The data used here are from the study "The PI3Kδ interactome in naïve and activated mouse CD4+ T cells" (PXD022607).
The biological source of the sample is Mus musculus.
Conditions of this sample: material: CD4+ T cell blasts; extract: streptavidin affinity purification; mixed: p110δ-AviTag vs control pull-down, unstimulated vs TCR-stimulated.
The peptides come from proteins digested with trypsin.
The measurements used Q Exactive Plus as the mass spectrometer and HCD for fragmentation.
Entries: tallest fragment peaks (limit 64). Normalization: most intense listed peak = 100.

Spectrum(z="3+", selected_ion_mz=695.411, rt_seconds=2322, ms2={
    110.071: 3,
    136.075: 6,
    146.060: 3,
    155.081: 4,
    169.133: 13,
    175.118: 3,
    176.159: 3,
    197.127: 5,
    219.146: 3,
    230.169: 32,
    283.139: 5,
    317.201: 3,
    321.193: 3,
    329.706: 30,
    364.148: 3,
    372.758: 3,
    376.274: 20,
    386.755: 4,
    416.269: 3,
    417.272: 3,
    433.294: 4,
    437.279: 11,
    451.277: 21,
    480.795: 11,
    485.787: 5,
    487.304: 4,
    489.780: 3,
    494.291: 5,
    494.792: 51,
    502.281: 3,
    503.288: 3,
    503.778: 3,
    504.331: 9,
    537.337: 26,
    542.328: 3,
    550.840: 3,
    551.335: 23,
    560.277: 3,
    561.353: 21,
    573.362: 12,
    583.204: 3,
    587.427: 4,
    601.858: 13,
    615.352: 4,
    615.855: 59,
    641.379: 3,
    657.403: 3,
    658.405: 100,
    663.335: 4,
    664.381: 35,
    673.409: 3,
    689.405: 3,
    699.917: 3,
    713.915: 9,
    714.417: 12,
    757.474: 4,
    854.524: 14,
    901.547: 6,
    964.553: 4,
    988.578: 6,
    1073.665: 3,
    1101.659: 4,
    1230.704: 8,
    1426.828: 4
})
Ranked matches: {"[+229.1629]-K[+229.1629]GQESIEPVPGQK[+229.1629]": "secure"}
Modified residues: a TMT 6/10/11-plex tag on the N-terminus, a TMT 6/10/11-plex tag on K1 and a TMT 6/10/11-plex tag on K13 | Monoisotopic mass: 2083.2246 Da | Explained intensity: 77% | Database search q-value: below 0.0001 | From protein: Translation initiation factor eIF2B subunit gamma (Eif2b3, B1AUN2) | Position in protein: 134-146 | Taxon: Mus musculus
Fragment annotation: 155.081 = int PG, 169.133 = int PV-CO, 197.127 = int PV, 230.169 = tag ion, 283.139 = int PGQ, 321.193 = y4-NH3++, 329.706 = y4++, 376.274 = y1+, 386.755 = b3++, 451.277 = b4++, 485.787 = b5-H2O++, 487.304 = y2-NH3+, 494.792 = b5++, 504.331 = y2+, 542.328 = b6-H2O++, 551.335 = b6++, 561.353 = y3+, 587.427 = b1+, 615.855 = b7++, 641.379 = y4-NH3+, 658.405 = y4+, 664.381 = b8++, 689.405 = parent-H2O+++, 713.915 = b9++, 714.417 = b9++ M+1, 757.474 = y5+, 854.524 = y6+, 901.547 = b4+, 988.578 = b5+, 1073.665 = a6+, 1101.659 = b6+, 1230.704 = b7+, 1426.828 = b9+